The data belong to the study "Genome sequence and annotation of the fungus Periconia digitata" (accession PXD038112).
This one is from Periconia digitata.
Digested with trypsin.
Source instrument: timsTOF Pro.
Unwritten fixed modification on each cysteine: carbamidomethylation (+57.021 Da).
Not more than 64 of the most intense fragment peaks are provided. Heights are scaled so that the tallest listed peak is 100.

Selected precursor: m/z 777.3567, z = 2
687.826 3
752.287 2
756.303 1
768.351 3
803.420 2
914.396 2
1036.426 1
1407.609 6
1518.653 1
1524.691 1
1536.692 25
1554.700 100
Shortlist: no confident match
Precursor neutral mass: 1552.699 Da